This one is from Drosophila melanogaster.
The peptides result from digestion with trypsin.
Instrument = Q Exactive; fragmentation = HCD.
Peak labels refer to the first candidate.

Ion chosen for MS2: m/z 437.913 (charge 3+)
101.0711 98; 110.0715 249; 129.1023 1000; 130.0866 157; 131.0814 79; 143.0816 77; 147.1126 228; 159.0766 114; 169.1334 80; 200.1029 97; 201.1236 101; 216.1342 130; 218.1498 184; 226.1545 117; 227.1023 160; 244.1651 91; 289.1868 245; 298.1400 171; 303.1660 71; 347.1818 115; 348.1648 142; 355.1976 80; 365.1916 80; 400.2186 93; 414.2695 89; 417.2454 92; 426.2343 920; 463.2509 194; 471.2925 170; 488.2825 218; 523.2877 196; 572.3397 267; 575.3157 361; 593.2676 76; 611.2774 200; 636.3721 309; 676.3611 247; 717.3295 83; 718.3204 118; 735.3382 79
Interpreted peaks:
y1 147.1126
y2 218.1498
y3 289.1868
y4 417.2454
y5 488.2825
y6 575.3157
y7 676.3611
b2 226.1545
b3 355.1976
b4 426.2343
b5 523.2877
b6 636.3721
y1-H2O 129.1023
y1-NH3 130.0866
y2-NH3 201.1236
y4-NH3 400.2186
SA-CO internal 131.0814
AA internal 143.0816
SA internal 159.0766
AQ internal 200.1029
PE internal 227.1023
PEA internal 298.1400
imm Q 101.0711
Putative peptide: KPEAPLTSAQAAK (99%)
Modified residues: none
Monoisotopic mass: 1310.7194 Da
Bond coverage: 11 of 12
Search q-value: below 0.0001
Protein match: RING-type E3 ubiquitin transferase (CYC4, Q7K231)
Location: 491-503
Organism: Drosophila melanogaster
Order taken from the database: K1-P2